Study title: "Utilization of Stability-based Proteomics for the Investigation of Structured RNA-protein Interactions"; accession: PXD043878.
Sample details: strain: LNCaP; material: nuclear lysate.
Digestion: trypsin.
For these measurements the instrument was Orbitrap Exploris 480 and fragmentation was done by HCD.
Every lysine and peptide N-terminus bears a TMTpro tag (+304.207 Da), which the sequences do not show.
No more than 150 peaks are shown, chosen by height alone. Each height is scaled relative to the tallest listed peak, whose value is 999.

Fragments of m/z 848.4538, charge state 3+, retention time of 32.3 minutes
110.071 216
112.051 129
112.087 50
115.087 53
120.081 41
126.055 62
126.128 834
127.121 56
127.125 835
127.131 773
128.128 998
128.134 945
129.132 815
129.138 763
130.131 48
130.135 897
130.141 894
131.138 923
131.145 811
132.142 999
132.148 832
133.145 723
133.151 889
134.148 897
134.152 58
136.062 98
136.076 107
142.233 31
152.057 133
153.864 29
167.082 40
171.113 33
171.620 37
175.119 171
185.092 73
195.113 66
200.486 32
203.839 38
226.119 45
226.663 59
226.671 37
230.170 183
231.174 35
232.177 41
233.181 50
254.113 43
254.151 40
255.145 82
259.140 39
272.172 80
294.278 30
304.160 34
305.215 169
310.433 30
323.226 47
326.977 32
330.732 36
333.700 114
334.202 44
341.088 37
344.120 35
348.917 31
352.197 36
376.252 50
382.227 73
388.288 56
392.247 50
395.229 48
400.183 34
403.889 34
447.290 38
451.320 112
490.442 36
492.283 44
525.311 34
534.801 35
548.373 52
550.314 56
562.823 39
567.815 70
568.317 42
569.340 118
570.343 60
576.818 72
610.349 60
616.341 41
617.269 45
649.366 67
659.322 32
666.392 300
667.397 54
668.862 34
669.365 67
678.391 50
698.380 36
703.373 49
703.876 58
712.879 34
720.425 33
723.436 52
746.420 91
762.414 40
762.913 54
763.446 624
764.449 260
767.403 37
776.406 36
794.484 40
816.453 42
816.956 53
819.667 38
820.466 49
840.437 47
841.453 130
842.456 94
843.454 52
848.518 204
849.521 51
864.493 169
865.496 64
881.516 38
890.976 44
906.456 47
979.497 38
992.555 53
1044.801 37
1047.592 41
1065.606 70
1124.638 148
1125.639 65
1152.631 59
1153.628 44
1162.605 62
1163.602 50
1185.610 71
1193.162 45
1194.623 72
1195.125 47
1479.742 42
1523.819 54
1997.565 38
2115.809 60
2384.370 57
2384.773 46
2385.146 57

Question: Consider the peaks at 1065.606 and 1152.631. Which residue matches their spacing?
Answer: Measured gap 87.025 versus residue mass 87.032: a match to serine (S).

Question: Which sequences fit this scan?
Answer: RFSVSPSSPSSQQTPPPVTPR
Reliability: 99%

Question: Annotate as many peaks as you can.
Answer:
132.142  tag reporter
128.128  tag reporter
128.134  tag reporter
131.138  tag reporter
130.135  tag reporter
134.148  tag reporter
130.141  tag reporter
133.151  tag reporter
127.125  tag reporter
126.128  tag reporter
132.148  tag reporter
129.132  tag reporter
131.145  tag reporter
127.131  tag reporter
129.138  tag reporter
133.145  tag reporter
763.446  y_7
666.392  y_6
764.449  y_7 isotope
175.119  y_1
305.215  cleaved tag
864.493  y_8
1124.638  a_8
569.340  y_5
333.700  y_6++
746.420  y_7-NH3
255.145  y_2-NH3
272.172  y_2
382.227  y_7++
576.818  b_8++
1065.606  b_7
567.815  b_8-H2O++
649.366  y_6-NH3
1125.639  a_8 isotope
865.496  y_8 isotope
570.343  y_5 isotope
1152.631  b_8
703.876  b_11-H2O++ isotope
134.152  tag reporter
127.121  tag reporter
667.397  y_6 isotope
992.555  y_9
112.087  imm. R-NH3
678.391  b_3-NH3
703.373  b_11-H2O++
395.229  internal PPVT
130.131  tag reporter
840.437  b_13++
1153.628  b_8 isotope
334.202  y_6++ isotope
492.283  internal PPPVT
568.317  b_8-H2O++ isotope
1047.592  b_7-H2O
616.341  b_9-H2O++
120.081  imm. F
794.484  b_4
881.516  b_5
979.497  b_16-NH3++
767.403  b_12-H2O++
776.406  b_12++
668.862  b_10++
400.183  internal PSSQ

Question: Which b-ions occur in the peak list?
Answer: b4, b5, b7, b8, b10, b12 and b13.